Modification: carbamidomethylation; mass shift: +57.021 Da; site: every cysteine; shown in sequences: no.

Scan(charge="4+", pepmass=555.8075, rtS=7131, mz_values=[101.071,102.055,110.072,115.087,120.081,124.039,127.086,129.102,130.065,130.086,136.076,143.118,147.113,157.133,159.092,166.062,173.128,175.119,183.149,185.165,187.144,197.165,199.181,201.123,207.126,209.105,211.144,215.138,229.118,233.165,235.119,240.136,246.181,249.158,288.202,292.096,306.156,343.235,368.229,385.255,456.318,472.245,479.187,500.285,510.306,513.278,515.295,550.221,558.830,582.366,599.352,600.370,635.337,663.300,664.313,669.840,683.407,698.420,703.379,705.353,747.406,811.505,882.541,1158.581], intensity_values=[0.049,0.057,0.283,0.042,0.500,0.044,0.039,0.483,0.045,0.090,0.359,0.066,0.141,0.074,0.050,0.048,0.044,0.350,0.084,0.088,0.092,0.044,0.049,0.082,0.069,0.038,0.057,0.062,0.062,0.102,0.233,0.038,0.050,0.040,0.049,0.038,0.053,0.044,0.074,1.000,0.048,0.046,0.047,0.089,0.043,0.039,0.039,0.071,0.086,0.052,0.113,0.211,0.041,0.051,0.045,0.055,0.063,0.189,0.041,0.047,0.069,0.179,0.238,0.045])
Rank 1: KTLISGM(ox)IDEPHAIVVDPLR 99%
Modifications: oxidation on M7
Formula: C98H166N26O30S
Calculated monoisotopic mass: 2219.1984 Da
Error: +1.1 ppm
Intensity explained: 60%
Measured neutral mass: 2219.201 Da
Order not shown by the fragments: K1-L3, S5-G6, I8-E10
Fragment annotation:
385.255 → y3
175.119 → y1
110.072 → imm H
882.541 → y8
235.119 → int(PH)
600.370 → b6
698.420 → y6
811.505 → y7
599.352 → y5
187.144 → int(TL-CO)
500.285 → y4
558.830 → y10++
183.149 → int(PL-CO)
201.123 → int(IS)
368.229 → y3-NH3
747.406 → b7
207.126 → int(PH-CO)
683.407 → b7-CH4SO
229.118 → int(ID)
215.138 → int(TL)
211.144 → int(PL)
102.055 → imm E
669.840 → b12++
306.156 → int(PHA)
582.366 → b6-H2O
288.202 → y2
456.318 → b4
479.187 → int(DEPH)
705.353 → b13++
173.128 → int(IS-CO)
343.235 → b3
510.306 → y9++
292.096 → int(SGM(ox))
209.105 → int(HA)

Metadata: Organism of origin: Homo sapiens. Sample details: material: primary fibroblasts; treatment: untreated control; extract: cytoplasmic fraction; method: LC-MS/MS data-dependent, Q Exactive, label-free. Protease used: trypsin. The fragments were produced by HCD.